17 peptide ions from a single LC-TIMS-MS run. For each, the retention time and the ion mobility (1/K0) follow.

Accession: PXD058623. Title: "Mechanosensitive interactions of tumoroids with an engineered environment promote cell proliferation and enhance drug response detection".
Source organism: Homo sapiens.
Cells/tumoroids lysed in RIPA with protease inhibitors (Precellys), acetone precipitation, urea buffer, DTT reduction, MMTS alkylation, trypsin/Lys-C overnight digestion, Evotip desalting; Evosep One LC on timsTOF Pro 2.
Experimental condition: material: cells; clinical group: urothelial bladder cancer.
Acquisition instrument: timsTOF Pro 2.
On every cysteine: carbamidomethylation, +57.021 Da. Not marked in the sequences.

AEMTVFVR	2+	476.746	22.9	0.795
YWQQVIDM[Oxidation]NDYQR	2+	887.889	25.7	1.055
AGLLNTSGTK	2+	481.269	13.4	0.794
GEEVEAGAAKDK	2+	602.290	5.7	0.896
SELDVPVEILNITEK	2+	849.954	40.9	1.051
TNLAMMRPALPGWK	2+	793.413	32.0	1.046
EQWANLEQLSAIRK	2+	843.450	30.3	1.073
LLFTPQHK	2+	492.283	16.8	0.811
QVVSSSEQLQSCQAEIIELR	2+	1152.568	34.9	1.219
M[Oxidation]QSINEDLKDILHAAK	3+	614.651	31.9	0.856
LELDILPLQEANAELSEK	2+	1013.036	41.4	1.165
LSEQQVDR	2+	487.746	8.0	0.789
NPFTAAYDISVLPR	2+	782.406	31.5	1.021
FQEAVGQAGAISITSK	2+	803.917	22.4	1.034
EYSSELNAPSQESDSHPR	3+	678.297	11.5	0.830
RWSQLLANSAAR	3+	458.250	19.7	0.754
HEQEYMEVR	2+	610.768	10.7	0.893